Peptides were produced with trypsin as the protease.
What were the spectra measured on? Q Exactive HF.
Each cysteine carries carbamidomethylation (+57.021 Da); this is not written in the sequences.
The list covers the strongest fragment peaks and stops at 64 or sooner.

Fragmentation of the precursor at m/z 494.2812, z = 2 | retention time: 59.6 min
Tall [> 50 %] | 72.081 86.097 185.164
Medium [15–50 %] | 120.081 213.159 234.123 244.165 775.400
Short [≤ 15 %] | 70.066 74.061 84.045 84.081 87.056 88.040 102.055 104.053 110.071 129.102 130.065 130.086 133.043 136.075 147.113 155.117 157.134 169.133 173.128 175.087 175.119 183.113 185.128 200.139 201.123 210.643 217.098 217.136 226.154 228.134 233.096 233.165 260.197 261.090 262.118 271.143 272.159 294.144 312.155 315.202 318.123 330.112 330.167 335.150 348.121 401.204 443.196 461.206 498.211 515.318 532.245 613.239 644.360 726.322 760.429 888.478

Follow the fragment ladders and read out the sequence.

For the precursor at m/z 494.2812 in charge state 2+, the neutral mass is 986.548 Da.

y ladder, read from the C-terminal end, beginning with water plus a proton (19.018):
y1 147.113: +128.095 = K
y2 244.165: +97.052 = P
y3 315.202: +71.037 = A
y5 515.318: +200.116 = maybe L/I + S, or T + V; order not shown
y6 644.360: +129.042 = E
y7 775.400: +131.040 = M
y8 888.478: +113.078 = L/I
From the last y ion to the intact peptide (MH+): 99.08 = V

These singly charged ions give only part of the sequence: VLME{200.116}APK. Read L as L or I.

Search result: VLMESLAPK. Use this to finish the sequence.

200.116: SL, 200.116 by calculation
The whole peptide comes to 986.547 Da, against 986.548 measured.

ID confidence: 99%
What each peak is:
| m/z | ion |
|---|---|
| 70.07 | P immonium |
| 72.08 | V immonium |
| 84.05 | E-H2O immonium |
| 84.08 | K-NH3 immonium |
| 86.10 | L/I immonium |
| 102.06 | E immonium |
| 104.05 | M immonium |
| 129.10 | y1-H2O+ |
| 130.09 | y1-NH3+ |
| 147.11 | y1+ |
| 157.13 | int. LA-CO |
| 173.13 | int. SL-CO |
| 183.11 | int. SL-H2O |
| 185.13 | int. LA |
| 185.16 | a2+ |
| 201.12 | int. SL |
| 213.16 | b2+ |
| 226.15 | y2-H2O+ |
| 233.10 | int. ME-CO |
| 244.17 | y2+ |
| 261.09 | int. ME |
| 272.16 | int. SLA |
| 312.16 | int. ESL-H2O |
| 315.20 | y3+ |
| 330.11 | int. MES-H2O |
| 330.17 | int. ESL |
| 348.12 | int. MES |
| 401.20 | int. ESLA |
| 461.21 | int. LMES |
| 515.32 | y5+ |
| 644.36 | y6+ |
| 775.40 | y7+ |
| 888.48 | y8+ |